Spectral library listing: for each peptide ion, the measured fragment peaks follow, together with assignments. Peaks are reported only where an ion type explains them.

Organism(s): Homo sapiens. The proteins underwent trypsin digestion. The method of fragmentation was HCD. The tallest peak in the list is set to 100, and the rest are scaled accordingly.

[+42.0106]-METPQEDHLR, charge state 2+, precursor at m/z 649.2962
110.071 21 immonium H
146.063 13 a1
174.058 27 b1
175.119 15 y1
303.100 33 b2
404.149 5 b3
425.263 24 y3
438.719 6 y7-H2O++
447.724 55 y7++
498.251 12 y8++
540.287 13 y4
553.768 5 y9-H2O++
669.327 4 y5
720.332 4 int(PQEDHL)
797.399 10 y6
894.440 100 y7
995.490 13 y8
Assignment confidence: 99%

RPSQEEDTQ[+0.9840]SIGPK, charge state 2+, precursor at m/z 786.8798
127.086 5 int(GP-CO)
129.102 10 y1-H2O
147.113 8 y1
155.082 8 int(GP)
226.155 13 y2-H2O
244.166 45 y2
254.162 15 b2
283.177 5 y3-H2O
301.187 100 y3
414.272 17 y4
501.304 25 y5
571.242 6 b10-H2O++
580.246 7 b10++
598.297 5 b5
727.337 10 b6
731.393 27 y7
777.876 61 precursor-H2O++
778.371 96 precursor-NH3++
825.336 5 b7-NH3
842.364 38 b7
1072.455 22 b9
1141.486 11 b10-H2O
1159.486 27 b10
1244.575 30 a11
1254.554 7 b11-H2O
1272.571 37 b11
1301.605 5 a12
1312.570 4 b12-NH3
1319.597 9 y12
1329.595 41 b12
1416.640 9 y13
Assignment confidence: 99%

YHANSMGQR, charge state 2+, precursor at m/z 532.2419
110.072 18 immonium H
136.076 5 immonium Y
175.119 6 y1
181.109 2 int(HA-CO)
209.103 5 int(HA)
273.134 17 a2
301.129 75 b2
354.156 1 b3-H2O
360.199 2 y3
372.167 13 b3
441.704 2 y8-H2O++
450.708 27 y8++
486.210 2 b4
491.240 3 y4
523.235 1 precursor-H2O++
523.727 4 precursor-NH3++
578.272 7 y5
675.289 1 y6-NH3
692.315 27 y6
745.341 2 y7-H2O
746.324 4 y7-NH3
763.352 100 y7
900.410 2 y8
Assignment confidence: 99%

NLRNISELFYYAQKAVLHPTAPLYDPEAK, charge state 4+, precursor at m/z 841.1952
110.073 15 immonium H
120.081 14 immonium F
129.103 10 y1-H2O
136.076 27 immonium Y
218.150 28 y2
298.140 8 int(PEA)
444.245 100 y4
470.764 9 b8++
489.235 12 int(PLYD)
544.298 9 b9++
601.309 27 y11++
787.092 7 b20+++
827.438 24 b7
836.699 8 precursor-H2O++++
836.944 17 precursor-NH3++++
837.194 18 precursor-NH3++++ isotope
906.475 8 b15++
932.473 46 y8
940.521 29 b8
956.011 7 b16++
956.510 10 b16++ isotope
973.520 26 b25+++
973.847 52 b25+++ isotope
1003.510 15 y9
1012.554 10 b17++
1056.562 12 y19++
1081.085 46 b18++
1087.589 31 b9
1104.557 7 y10
1201.610 25 y11
1250.654 18 b10
1413.717 8 b11
Assignment confidence: 99%